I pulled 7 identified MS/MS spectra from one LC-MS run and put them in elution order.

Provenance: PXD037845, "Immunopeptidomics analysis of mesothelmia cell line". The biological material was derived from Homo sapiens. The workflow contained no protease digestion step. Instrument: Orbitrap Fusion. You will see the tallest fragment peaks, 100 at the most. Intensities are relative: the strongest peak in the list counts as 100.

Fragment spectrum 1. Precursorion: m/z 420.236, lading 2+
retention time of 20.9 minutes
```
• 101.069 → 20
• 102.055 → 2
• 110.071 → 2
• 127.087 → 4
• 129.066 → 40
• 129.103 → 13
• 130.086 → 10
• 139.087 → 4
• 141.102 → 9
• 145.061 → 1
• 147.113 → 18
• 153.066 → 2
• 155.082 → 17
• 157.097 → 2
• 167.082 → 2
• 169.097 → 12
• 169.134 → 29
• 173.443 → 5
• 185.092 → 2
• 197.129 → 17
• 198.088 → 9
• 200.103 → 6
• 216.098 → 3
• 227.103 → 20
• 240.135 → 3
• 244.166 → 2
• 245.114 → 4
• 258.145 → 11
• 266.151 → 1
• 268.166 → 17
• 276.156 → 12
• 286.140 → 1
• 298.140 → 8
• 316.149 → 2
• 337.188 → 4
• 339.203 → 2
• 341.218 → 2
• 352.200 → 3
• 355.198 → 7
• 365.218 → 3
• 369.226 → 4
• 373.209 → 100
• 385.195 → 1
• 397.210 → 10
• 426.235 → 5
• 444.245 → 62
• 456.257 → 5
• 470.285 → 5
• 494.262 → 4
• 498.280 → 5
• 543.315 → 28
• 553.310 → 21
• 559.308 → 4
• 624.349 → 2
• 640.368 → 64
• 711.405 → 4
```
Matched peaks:
147.113,y1
276.156,y2
373.209,y3
444.245,y4
543.315,y5
640.368,y6
711.405,y7
129.066,b2
200.103,b3
129.103,y1-18
130.086,y1-17
258.145,y2-18
355.198,y3-18
426.235,y4-18
141.102,internal AP-28
169.097,internal AP
169.134,internal PV-28
197.129,internal PV
227.103,internal PE
240.135,internal AAP
268.166,internal APV
298.140,internal APE
339.203,internal AAPV
365.218,internal PVAP
397.210,internal VAPE
494.262,internal PVAPE
102.055,imm E
Sequence: GAAPVAPEK 0.99
PTMs: none
Formula: C37H62N10O12
Matched intensity: 79%
Measured neutral mass: 838.457 Da
Likely interfering peptide: GSAAPSPPR [z=2] - b2 145.061, b3 216.098, y3 369.226, y4 456.257, y5 553.310, y6 624.349

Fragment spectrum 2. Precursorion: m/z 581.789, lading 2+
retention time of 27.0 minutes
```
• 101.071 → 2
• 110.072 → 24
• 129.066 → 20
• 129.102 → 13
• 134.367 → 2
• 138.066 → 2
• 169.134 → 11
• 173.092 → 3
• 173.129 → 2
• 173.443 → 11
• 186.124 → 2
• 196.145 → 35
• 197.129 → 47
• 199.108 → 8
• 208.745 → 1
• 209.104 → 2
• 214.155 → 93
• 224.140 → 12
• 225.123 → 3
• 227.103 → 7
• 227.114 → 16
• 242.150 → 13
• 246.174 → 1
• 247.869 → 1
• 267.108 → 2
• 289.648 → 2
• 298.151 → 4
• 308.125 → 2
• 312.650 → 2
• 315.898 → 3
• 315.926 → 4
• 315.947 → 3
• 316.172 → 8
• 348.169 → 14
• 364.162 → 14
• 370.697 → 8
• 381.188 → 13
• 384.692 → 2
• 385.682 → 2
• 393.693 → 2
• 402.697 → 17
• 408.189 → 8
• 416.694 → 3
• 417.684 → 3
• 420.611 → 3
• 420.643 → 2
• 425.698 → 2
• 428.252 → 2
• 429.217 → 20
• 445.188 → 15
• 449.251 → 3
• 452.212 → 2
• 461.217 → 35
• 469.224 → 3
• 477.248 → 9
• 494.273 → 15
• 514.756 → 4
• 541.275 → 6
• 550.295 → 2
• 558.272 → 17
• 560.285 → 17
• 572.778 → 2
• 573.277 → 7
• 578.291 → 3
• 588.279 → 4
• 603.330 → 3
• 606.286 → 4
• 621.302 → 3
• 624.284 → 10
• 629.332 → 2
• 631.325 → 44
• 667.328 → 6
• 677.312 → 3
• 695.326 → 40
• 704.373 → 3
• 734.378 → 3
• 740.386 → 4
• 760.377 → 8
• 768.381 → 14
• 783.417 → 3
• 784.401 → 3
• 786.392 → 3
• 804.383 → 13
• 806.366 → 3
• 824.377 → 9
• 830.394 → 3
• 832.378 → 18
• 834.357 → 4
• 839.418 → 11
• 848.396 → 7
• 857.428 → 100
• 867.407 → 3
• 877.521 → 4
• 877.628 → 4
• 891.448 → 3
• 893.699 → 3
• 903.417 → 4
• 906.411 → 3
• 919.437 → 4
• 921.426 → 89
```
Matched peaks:
227.114,y2
298.151,y3
445.188,y4
558.272,y5
695.326,y6
348.169,y6^2+
824.377,y7
921.426,y8
461.217,y8^2+
242.150,b2
209.104,y2-18
381.188,y4-64
494.273,y5-64
316.172,y6-64^2+
760.377,y7-64
806.366,y7-18
857.428,y8-64
903.417,y8-18
429.217,y8-64^2+
452.212,y8-18^2+
224.140,b2-18
225.123,b2-17
588.279,b5-17
848.396,b7-17
919.437,b8-17
101.071,a1
214.155,a2
572.778,precursor-18^2+
573.277,precursor-17^2+
364.162,internal PEH
469.224,internal HLM[+15.9949]A
477.248,internal IPEH
624.284,internal PEHLM[+15.9949]
110.072,imm H
Sequence: QIPEHLM[+15.9949]AHA 0.99
PTMs: oxidation on M7
Formula: C50H79N15O15S
Matched intensity: 59%
Measured neutral mass: 1161.563 Da

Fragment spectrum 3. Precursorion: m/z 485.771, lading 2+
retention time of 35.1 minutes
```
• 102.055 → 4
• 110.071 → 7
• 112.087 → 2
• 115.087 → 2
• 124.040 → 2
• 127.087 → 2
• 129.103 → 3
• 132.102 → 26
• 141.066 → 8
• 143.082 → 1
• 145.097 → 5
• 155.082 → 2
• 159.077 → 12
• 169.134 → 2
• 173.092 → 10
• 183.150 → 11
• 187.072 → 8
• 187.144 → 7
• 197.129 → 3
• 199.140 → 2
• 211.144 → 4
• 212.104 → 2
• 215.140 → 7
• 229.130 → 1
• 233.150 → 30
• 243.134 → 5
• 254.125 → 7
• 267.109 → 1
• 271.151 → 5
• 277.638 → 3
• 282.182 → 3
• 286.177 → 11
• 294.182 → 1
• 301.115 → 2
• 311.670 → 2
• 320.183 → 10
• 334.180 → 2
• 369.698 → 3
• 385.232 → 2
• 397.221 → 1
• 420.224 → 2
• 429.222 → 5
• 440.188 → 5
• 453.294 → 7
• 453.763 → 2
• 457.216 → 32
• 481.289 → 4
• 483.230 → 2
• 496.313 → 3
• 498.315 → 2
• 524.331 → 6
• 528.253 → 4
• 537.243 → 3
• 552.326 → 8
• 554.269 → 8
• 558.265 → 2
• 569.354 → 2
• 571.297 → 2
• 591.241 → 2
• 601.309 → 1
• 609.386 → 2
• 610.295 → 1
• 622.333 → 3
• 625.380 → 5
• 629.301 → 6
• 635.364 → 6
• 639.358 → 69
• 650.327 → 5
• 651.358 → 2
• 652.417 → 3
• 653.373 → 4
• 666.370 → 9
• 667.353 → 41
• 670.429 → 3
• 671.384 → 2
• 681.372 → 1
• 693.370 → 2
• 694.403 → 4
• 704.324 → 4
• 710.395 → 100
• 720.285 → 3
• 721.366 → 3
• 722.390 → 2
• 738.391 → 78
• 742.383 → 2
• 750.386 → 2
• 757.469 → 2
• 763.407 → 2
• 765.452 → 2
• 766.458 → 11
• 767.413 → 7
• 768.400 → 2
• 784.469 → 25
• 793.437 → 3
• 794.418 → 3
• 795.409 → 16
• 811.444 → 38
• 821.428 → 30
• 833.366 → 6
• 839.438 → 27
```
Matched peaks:
132.102,y1
233.150,y2
670.429,y6
784.469,y7
187.072,b2
301.115,b3
457.216,b4
554.269,b5
277.638,b5^2+
667.353,b6
334.180,b6^2+
738.391,b7
369.698,b7^2+
839.438,b8
420.224,b8^2+
215.140,y2-18
286.177,y3-18
496.313,y5-18
652.417,y6-18
766.458,y7-18
440.188,b4-17
537.243,b5-17
650.327,b6-17
721.366,b7-17
821.428,b8-18
159.077,a2
429.222,a4
639.358,a6
710.395,a7
811.444,a8
145.097,internal AT-28
155.082,internal AT-18
173.092,internal AT
183.150,internal PI-28
211.144,internal PI
271.151,internal NR
282.182,internal PIA
481.289,internal NRPI
102.055,imm E
112.087,imm R-17
Sequence: GENRPIATL 0.99
PTMs: none
Formula: C41H71N13O14
Matched intensity: 75%
Measured neutral mass: 969.527 Da

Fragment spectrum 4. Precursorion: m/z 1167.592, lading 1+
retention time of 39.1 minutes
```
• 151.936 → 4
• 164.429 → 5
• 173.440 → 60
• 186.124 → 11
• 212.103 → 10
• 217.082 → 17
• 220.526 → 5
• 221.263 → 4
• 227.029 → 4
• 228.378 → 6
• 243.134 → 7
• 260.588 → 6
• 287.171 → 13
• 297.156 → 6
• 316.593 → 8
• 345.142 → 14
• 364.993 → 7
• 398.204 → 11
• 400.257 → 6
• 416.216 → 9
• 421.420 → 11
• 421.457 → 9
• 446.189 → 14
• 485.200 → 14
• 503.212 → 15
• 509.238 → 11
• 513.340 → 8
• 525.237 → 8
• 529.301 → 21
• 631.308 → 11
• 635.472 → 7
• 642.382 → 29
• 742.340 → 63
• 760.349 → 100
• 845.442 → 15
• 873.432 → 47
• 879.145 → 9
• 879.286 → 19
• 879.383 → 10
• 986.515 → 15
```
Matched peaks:
217.082,b2
345.142,b3
446.189,b4
503.212,b5
631.308,b6
760.349,b7
873.432,b8
986.515,b9
485.200,b5-18
742.340,b7-18
845.442,a8
186.124,internal GK
243.134,internal EL
287.171,internal TGK
416.216,internal TGKE
Sequence: SEQTGKELLY 0.99
PTMs: none
Formula: C51H82N12O19
Matched intensity: 56%
Measured neutral mass: 1166.585 Da

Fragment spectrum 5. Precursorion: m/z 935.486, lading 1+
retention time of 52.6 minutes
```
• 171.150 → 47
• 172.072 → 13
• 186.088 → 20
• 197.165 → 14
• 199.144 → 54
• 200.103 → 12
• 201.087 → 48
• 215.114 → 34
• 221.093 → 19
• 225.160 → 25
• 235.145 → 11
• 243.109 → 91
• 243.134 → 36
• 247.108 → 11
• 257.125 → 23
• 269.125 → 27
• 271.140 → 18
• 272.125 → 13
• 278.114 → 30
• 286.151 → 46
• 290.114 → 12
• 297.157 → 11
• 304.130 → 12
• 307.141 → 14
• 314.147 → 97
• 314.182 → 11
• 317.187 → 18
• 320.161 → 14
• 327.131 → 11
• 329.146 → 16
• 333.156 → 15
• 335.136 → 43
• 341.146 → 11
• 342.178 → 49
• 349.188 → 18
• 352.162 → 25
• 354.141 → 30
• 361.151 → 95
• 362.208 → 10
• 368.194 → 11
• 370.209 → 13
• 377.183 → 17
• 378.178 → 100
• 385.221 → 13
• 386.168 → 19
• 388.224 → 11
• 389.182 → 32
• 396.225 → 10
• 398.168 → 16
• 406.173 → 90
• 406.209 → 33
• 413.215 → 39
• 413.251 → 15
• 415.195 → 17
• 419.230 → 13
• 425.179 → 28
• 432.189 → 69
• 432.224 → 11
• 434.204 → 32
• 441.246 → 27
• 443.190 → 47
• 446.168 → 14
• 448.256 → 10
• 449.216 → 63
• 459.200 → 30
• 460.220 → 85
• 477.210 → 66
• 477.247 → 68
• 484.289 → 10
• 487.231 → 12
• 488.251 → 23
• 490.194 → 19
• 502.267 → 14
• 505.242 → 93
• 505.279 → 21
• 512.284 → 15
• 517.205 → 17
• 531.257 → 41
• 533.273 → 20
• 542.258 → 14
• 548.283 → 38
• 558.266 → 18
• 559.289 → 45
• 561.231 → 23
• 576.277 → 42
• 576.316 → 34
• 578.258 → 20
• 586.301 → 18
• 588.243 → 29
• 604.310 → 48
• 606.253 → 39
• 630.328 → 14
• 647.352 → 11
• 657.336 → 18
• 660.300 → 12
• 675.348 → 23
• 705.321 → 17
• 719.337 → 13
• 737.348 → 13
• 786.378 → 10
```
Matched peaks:
737.348,y8
199.144,b2
362.208,b3
419.230,b4
533.273,b6
604.310,b7
675.348,b8
243.134,y2-18
719.337,y8-18
586.301,b7-18
657.336,b8-18
786.378,b9-18
171.150,a2
505.279,a6
576.316,a7
647.352,a8
Sequence: VVYGGGAAEI 0.90
PTMs: none
Formula: C42H66N10O14
Matched intensity: 13%
Measured neutral mass: 934.479 Da

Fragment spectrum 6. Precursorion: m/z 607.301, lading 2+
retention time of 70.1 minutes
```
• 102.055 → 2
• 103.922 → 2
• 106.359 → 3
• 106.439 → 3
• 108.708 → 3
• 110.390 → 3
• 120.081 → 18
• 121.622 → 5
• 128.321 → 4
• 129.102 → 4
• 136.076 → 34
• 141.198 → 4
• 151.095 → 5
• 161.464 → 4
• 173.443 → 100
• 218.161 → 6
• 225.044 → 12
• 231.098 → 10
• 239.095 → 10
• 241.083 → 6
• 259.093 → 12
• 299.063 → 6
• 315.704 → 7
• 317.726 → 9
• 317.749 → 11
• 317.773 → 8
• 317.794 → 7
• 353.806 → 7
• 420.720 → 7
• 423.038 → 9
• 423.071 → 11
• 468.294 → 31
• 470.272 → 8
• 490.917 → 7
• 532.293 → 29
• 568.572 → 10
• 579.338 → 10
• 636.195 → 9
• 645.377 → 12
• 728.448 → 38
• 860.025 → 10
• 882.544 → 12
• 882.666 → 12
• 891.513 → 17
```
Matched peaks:
532.293,y4
645.377,y5
259.093,b2
468.294,y4-64
728.448,y6-64
891.513,y7-64
241.083,b2-18
102.055,a1
231.098,a2
120.081,imm F
136.076,imm Y
Sequence: EEYFLPRM[+15.9949]I 0.90
PTMs: oxidation on M8
Formula: C56H84N12O16S
Matched intensity: 39%
Measured neutral mass: 1212.587 Da

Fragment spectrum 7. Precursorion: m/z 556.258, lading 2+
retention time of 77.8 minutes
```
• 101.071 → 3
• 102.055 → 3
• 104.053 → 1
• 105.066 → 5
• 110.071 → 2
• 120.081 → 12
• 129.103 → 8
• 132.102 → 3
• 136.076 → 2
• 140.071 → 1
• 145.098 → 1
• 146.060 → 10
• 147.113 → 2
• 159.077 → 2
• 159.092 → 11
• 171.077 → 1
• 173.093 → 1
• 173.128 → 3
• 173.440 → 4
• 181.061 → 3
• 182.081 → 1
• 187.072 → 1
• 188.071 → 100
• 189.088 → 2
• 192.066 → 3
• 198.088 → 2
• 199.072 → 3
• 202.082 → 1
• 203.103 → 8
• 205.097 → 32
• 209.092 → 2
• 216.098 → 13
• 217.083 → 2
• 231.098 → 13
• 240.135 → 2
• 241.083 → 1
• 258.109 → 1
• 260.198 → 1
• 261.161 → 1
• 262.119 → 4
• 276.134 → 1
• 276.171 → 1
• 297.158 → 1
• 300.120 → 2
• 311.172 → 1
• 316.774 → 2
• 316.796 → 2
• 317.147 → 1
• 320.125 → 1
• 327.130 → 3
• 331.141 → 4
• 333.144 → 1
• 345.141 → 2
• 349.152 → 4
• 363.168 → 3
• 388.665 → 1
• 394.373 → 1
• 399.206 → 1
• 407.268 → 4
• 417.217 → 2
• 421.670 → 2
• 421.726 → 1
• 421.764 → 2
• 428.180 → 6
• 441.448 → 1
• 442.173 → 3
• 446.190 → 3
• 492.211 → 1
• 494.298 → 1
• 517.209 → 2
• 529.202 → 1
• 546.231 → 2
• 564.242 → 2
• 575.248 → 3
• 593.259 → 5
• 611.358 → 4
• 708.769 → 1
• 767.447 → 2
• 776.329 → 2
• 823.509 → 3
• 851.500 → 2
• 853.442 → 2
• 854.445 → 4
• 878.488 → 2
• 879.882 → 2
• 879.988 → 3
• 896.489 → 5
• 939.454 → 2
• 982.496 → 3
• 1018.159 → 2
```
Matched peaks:
205.097,y1
231.098,b2
446.190,b4
593.259,b5
300.120,b3-18
428.180,b4-18
575.248,b5-18
776.329,b7-18
203.103,a2
327.130,internal ESQ-18
331.141,internal FNS-18
345.141,internal ESQ
349.152,internal FNS
363.168,internal SQF
492.211,internal ESQF
101.071,imm Q
102.055,imm E
120.081,imm F
159.092,imm W
Sequence: TESQFNSIW 0.95
PTMs: none
Formula: C50H70N12O17
Matched intensity: 31%
Measured neutral mass: 1110.501 Da